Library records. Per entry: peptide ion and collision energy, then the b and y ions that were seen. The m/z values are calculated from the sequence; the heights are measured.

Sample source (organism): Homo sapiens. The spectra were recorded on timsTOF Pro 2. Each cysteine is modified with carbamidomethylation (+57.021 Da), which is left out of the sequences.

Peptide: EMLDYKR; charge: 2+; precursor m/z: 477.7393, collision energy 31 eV
303.21	28	y2
466.28	21	y3
581.30	100	y4
694.39	57	y5
825.43	18	y6

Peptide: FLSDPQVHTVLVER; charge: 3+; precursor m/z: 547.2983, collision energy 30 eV
261.16	18	b2
348.19	13	b3
403.23	32	y3
427.25	22	y7^2
463.22	19	b4
476.78	17	y8^2
513.26	23	b9^2
516.31	25	y4
540.81	10	y9^2
589.34	52	y10^2
615.38	15	y5
646.85	39	y11^2
688.33	24	b6
690.37	100	y12^2
716.43	27	y6
746.91	23	y13^2
853.49	40	y7
952.56	14	y8
1080.62	18	y9
1177.67	18	y10
1292.70	14	y11

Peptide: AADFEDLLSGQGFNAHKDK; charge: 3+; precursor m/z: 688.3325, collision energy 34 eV
258.11	76	b3
390.23	92	y3
405.18	61	b4
527.29	60	y4
534.22	59	b5
551.28	84	y10^2
594.79	100	y11^2
598.33	50	y5
649.25	8	b6
651.33	65	y12^2
707.88	86	y13^2
712.37	8	y6
762.33	47	b7
765.39	74	y14^2
829.91	89	y15^2
875.41	41	b8
903.44	72	y16^2
916.46	74	y8
960.96	87	y17^2
962.45	68	b9
996.48	71	y18^2
1044.52	8	y9
1101.54	55	y10
1188.58	8	y11
1301.66	17	y12

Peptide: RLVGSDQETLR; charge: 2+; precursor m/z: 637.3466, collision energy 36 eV
628.34	56	b6
646.35	100	y5
756.40	33	b7
848.41	83	y7
905.43	49	y8
986.49	65	b9
1004.50	55	y9

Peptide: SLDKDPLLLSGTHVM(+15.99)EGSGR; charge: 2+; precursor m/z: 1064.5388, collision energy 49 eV
559.27	100	b5
769.41	75	b7
882.49	16	b8
1240.68	38	b12
1359.67	82	y13
1569.81	18	y15

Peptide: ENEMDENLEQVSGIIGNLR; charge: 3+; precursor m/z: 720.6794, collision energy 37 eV
459.27	14	y4
572.35	100	y5
619.20	73	b5
742.46	8	y7
748.25	38	b6
829.49	50	y8
928.56	68	y9
975.37	37	b8
1056.62	32	y10